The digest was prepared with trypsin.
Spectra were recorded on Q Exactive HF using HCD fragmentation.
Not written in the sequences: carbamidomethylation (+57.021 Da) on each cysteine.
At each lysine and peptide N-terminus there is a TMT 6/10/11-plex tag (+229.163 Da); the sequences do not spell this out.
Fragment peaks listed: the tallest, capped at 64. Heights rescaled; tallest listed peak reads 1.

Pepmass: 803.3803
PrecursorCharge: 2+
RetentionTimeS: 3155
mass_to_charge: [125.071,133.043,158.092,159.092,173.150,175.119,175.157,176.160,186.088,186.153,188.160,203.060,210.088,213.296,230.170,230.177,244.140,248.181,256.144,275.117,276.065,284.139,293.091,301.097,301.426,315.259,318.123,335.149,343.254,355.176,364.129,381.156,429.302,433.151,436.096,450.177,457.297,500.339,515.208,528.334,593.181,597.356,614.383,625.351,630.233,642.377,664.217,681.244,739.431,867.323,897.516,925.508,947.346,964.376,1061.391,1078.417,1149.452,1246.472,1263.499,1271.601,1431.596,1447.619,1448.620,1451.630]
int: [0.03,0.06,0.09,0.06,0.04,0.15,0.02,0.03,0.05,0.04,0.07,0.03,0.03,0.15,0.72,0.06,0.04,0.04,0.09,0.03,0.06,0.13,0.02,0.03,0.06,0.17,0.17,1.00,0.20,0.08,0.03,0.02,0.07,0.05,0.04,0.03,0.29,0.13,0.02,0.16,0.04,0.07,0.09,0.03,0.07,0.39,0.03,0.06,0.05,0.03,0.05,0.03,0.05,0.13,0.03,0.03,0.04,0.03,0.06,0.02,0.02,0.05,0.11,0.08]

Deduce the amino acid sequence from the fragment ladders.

A precursor at m/z 803.3803 with charge 2+ means a neutral mass of 1604.746 Da.

Stepping through the y ions from the C-terminus, beginning from water plus a proton (19.018):
y1 175.119: +156.101 = R
y2 335.149: +160.030 = C(+57.02)
y3 450.177: +115.028 = D
y5 681.244: +231.067 = perhaps A + C(+57.02) (order unknown)
y6 867.323: +186.079 = W
y7 964.376: +97.053 = P
y8 1078.417: +114.041 = N
y9 1149.452: +71.035 = A
y10 1263.499: +114.047 = N
From the final y ion to the whole peptide (MH+): 342.25 = L/I with the terminal +229.16

The b ladder begins at 1.007 (a proton) and is read from the N-terminus:
b1 343.254: +342.247 = L/I with the terminal +229.16
b2 457.297: +114.043 = N
b3 528.334: +71.037 = A
b4 642.377: +114.043 = N
b5 739.431: +97.054 = P
b6 925.508: +186.077 = W
b 1271.601: +346.093 = perhaps C(+57.02) + W (order unknown)
Step from the final b ion to the whole peptide (MH+ - H2O): 316.14 = perhaps C(+57.02) + R (order unknown)

Result: LNANPW[231.067]DCR, incomplete where a mass is shown. Leu and Ile weigh the same, so both are written L.

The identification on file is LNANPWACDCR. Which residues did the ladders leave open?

AC[Carbamidomethyl] accounts for the 231.067 gap (calc. 231.068).
Total: 1604.739 Da calculated, 1604.746 Da from the precursor.

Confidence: high
Identified fragments: 335.149 y2 | 230.170 intact tag | 642.377 b4 | 457.297 b2 | 343.254 b1 | 315.259 a1 | 318.123 y2-NH3 | 528.334 b3 | 175.119 y1 | 964.376 y7 | 500.339 a3 | 284.139 int(PW) | 256.144 int(PW-CO) | 614.383 a4 | 158.092 y1-NH3 | 355.176 int(PWA) | 429.302 a2 | 630.233 int(PWACD) | 276.065 int(CD) | 159.092 immonium W | 133.043 immonium C(cam) | 681.244 y5 | 1263.499 y10 | 186.088 int(NA) | 433.151 y3-NH3 | 739.431 b5 | 897.516 a6 | 947.346 y7-NH3 | 593.181 y4-NH3 | 1149.452 y9 | 436.096 int(CDC) | 1061.391 y8-NH3 | 925.508 b6 | 625.351 b4-NH3 | 450.177 y3 | 1078.417 y8 | 867.323 y6 | 1246.472 y10-NH3 | 664.217 y5-NH3 | 1271.601 b9 | 515.208 int(PWAC)